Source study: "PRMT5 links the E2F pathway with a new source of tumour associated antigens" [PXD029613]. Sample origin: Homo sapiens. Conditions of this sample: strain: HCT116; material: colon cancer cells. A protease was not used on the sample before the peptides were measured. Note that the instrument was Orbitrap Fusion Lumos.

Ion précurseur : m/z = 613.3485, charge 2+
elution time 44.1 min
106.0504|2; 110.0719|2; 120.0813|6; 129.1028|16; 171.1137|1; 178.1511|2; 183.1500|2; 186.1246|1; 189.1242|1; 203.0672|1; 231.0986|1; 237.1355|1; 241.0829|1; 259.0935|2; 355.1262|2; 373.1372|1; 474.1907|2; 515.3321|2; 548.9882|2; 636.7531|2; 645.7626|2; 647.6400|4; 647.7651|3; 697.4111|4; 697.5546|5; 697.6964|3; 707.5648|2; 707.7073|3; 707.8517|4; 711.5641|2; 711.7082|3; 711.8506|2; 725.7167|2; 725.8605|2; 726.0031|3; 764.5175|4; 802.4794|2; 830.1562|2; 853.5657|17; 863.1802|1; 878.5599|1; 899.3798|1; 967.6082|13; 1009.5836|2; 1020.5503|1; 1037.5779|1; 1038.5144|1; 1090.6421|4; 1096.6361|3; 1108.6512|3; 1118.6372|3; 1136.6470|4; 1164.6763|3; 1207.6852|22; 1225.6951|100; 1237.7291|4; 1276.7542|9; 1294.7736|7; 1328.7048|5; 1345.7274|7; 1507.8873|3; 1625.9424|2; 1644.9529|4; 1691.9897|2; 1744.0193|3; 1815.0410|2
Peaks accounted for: y2-H2O at 171.11 | y2 at 189.12 | a2 at 231.10 | b2-H2O at 241.08 | b2 at 259.09 | b3-H2O at 355.13 | b3 at 373.14 | y5 at 515.33 | y8 at 853.57 | y9 at 967.61 | a9 at 1009.58 | b9-NH3 at 1020.55 | b9 at 1037.58 | a10 at 1108.65 | b10-H2O at 1118.64 | b10 at 1136.65 | prec at 1225.70
Match: EENPLKRGLVA (confidence 0.99)
PTMs: none
Chemical formula: C53H92N16O17
Explained intensity: 47%
Cleavages seen: 5 of 10
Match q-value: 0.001
Source protein: RNA-binding protein 5 (RBM5, P52756)
Location: 608-618
Protein's organism: Homo sapiens